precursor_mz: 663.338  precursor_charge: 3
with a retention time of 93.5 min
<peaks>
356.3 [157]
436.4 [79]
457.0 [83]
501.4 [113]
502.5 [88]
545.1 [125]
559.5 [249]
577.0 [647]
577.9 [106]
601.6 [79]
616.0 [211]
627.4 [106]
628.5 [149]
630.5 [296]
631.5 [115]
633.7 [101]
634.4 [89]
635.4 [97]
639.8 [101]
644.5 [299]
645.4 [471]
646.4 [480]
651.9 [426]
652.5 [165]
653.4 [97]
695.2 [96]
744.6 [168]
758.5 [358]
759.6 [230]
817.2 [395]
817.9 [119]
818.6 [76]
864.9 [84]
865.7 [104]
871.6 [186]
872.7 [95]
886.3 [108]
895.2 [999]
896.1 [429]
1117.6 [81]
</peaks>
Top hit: (+27.99)-AQKDEEKMEIQEIQLK (0.55); alternatively AQK(+27.99)DEEKMEIQEIQLK (0.30)
Localization is not certain.
Source protein: Tropomyosin alpha-1 chain (TPM1, P09493); Protein's organism: Homo sapiens; Measured neutral mass: 1986.992 Da
Fragment ions (first sequence):
<peaks>
356.3 [157] <b3>
436.4 [79] <y7^2+>
457.0 [83] <?>
501.4 [113] <y4>
502.5 [88] <?>
545.1 [125] <y13^3+>
559.5 [249] <b9^2+>
577.0 [647] <b14^3+>
577.9 [106] <?>
601.6 [79] <?>
616.0 [211] <b10^2+>
627.4 [106] <?>
628.5 [149] <?>
630.5 [296] <y5>
631.5 [115] <y5 M+1>
633.7 [101] <?>
634.4 [89] <?>
635.4 [97] <?>
639.8 [101] <?>
644.5 [299] <?>
645.4 [471] <?>
646.4 [480] <?>
651.9 [426] <?>
652.5 [165] <?>
653.4 [97] <?>
695.2 [96] <y11^2+>
744.6 [168] <b12^2+>
758.5 [358] <y6>
759.6 [230] <?>
817.2 [395] <y13^2+>
817.9 [119] <?>
818.6 [76] <?>
864.9 [84] <b14^2+>
865.7 [104] <?>
871.6 [186] <y7>
872.7 [95] <y7 M+1>
886.3 [108] <?>
895.2 [999] <?>
896.1 [429] <?>
1117.6 [81] <b9>
</peaks>

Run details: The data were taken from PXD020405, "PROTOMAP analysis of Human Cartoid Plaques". Sample from Homo sapiens. Conditions of this sample: material: carotid atherosclerotic plaque tissue; clinical group: carotid atherosclerosis; method: SDS-PAGE in-gel tryptic digest, label-free LC-MS/MS; fraction: gel band 15. Proteolytic enzyme: trypsin. Method used for fragmentation: CID. Fragment m/z values are accurate only to about 0.5.